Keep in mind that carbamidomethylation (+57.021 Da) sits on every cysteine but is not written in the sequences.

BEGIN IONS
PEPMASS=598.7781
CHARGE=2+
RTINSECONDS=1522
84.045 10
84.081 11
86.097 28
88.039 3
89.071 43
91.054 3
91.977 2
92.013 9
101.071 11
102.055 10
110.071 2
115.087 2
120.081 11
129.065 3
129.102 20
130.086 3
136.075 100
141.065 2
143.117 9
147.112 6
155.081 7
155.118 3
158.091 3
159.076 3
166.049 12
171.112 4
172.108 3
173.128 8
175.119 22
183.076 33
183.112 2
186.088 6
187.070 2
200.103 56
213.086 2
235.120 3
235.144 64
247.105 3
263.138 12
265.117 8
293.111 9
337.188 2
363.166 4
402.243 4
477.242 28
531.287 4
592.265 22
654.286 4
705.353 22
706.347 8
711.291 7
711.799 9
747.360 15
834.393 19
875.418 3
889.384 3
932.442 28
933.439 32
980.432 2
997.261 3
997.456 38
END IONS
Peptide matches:
- AQYEIDSNTR	confident
Molecular formula: C49H77N15O20
Share of listed intensity explained: 53%
Bonds covered: 6 of 9
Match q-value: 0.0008
Precursor neutral mass: 1195.542 Da
Residues the ladder does not order: A1-Q2, S7-T9
Assignments: 175.12 = y1, 477.24 = y4, 592.27 = y5, 705.35 = y6, 834.39 = y7, 997.46 = y8, 200.10 = b2, 363.17 = b3, 158.09 = y1-NH3, 980.43 = y8-NH3, 183.08 = b2-NH3, 172.11 = a2, 265.12 = YE-CO internal, 293.11 = YE internal, 84.05 = imm E-H2O, 86.10 = imm L/I, 88.04 = imm D, 101.07 = imm Q, 102.06 = imm E, 136.08 = imm Y
Probably mixed in: YVGQSEENIR, charge 2, m/z 597.79; its peaks: 263.14 = b2, 402.24 = y3, 531.29 = y4, 747.36 = y6, 875.42 = y7, 932.44 = y8

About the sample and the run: Protein cleavage by trypsin. Measurements were performed with Q Exactive as the instrument.